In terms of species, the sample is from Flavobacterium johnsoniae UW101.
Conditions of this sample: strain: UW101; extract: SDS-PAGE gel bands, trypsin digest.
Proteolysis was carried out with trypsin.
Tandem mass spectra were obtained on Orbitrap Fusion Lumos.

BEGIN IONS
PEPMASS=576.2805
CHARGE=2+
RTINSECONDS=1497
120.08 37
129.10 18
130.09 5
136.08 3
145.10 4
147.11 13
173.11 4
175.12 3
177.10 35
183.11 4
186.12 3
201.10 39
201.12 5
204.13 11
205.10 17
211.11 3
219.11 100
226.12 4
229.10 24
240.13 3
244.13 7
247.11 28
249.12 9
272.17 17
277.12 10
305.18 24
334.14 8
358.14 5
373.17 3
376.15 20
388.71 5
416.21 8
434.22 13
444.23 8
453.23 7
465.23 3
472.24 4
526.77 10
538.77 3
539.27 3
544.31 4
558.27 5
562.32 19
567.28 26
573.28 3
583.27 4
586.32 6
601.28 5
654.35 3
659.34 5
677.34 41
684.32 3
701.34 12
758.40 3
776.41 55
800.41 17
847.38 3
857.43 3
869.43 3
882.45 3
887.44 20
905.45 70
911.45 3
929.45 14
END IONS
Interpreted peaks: 120.08: imm(F) | 129.10: y1-H2O | 130.09: y1-NH3 | 147.11: y1 | 186.12: y2-H2O | 204.13: y2 | 219.11: a2 | 229.10: b2-H2O | 244.13: DK internal | 247.11: b2 | 249.12: FE-CO internal | 277.12: FE internal | 305.18: y3 | 358.14: b3-H2O | 373.17: DKE internal | 376.15: b3 | 388.71: y7²⁺ | 416.21: y4-H2O | 434.22: y4 | 444.23: y8-H2O²⁺ | 453.23: y8²⁺ | 472.24: EVDK internal | 526.77: y9²⁺ | 544.31: y5-H2O | 562.32: y5 | 567.28: p-H2O²⁺ | 659.34: y6-H2O | 677.34: y6 | 758.40: y7-H2O | 776.41: y7 | 847.38: b7 | 887.44: y8-H2O | 905.45: y8
Leading candidate: [Acetyl]-GFEVDKETGK (80%)
Measured neutral mass: 1150.546 Da